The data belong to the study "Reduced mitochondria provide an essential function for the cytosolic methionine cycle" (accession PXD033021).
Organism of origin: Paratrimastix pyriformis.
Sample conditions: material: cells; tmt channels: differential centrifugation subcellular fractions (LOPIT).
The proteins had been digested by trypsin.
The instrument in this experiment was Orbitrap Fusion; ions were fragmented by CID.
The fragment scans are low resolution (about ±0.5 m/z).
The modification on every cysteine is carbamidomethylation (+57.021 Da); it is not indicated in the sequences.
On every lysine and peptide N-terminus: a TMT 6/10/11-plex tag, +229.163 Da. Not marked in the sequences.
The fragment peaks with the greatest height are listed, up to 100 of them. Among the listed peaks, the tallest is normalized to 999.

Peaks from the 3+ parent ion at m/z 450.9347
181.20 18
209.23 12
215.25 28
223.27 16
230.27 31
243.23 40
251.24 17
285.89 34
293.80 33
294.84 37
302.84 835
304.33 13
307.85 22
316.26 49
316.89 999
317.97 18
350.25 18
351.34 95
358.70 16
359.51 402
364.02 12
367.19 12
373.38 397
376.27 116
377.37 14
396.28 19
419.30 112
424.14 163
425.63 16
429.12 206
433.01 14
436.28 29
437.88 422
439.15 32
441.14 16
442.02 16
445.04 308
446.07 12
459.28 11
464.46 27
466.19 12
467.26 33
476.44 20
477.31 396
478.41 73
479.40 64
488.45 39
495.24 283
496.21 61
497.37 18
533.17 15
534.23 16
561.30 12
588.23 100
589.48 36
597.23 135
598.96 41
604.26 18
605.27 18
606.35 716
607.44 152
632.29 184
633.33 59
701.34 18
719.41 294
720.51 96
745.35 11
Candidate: GHAHIETK, firm
Modifications: only the fixed ones; Theoretical neutral mass: 1349.7821 Da; Precursor error: +0.1 ppm; Cleavages seen: 6 of 7; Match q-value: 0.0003; Protein: Neutral alpha-glucosidase AB (PAPYR_5226, A0ABQ8UL30); Position in protein: 659-666; Protein's organism: Paratrimastix pyriformis; Observed mass: 1349.782 Da; Order taken from the database: G1-H2
Assigned peaks: 376.27 [y1], 477.31 [y2], 606.35 [y3], 719.41 [y4], 464.46 [y6²⁺], 424.14 [b2], 495.24 [b3], 632.29 [b4], 316.89 [b4²⁺], 373.38 [b5²⁺], 437.88 [b6²⁺], 488.45 [b7²⁺], 588.23 [y3-H2O], 351.34 [y4-H2O²⁺], 467.26 [a3], 445.04 [p-H2O³⁺], 377.37 [y1+i], 478.41 [y2+i], 496.21 [b3+i], 607.44 [y3+i], 633.33 [b4+i], 720.51 [y4+i]